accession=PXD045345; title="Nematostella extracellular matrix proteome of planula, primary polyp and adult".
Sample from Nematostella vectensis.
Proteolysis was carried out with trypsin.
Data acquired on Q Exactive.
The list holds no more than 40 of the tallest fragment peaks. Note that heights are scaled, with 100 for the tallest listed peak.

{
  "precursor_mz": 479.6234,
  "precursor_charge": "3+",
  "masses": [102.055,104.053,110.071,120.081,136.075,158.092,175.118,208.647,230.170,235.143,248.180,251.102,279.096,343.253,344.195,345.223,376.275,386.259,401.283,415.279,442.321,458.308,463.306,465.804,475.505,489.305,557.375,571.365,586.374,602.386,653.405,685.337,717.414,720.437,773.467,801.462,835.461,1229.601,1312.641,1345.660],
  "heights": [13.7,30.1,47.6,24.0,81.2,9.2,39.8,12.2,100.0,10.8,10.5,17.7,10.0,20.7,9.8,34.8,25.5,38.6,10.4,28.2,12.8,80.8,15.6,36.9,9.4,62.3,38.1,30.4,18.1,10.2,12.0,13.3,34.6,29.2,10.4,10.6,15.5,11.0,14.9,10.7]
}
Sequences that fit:
#1 MK[TMT6plex]LDYVLGLR | almost certain, 99%
Formula: C63[13C]4H114N15[15N]O16S; Calculated mass: 1435.8424 Da; Intensity explained: 59%; Bonds covered: 8 of 9; Organism: Nematostella vectensis
Peak annotations: 175.118 y1 +R, 345.223 y3 +GL, 458.308 y4 +L, 557.375 y5 +V, 720.437 y6 +Y, 835.461 y7 +D, 653.405 y9++ +K[TMT6plex]L, 489.305 b2 +MK[TMT6plex], 602.386 b3 +L, 717.414 b4 +D, 158.092 y1-NH3, 251.102 DY-CO internal, 279.096 DY internal, 586.374 K[TMT6plex]LD internal, 104.053 immonium M, 136.075 immonium Y, 230.170 tag ion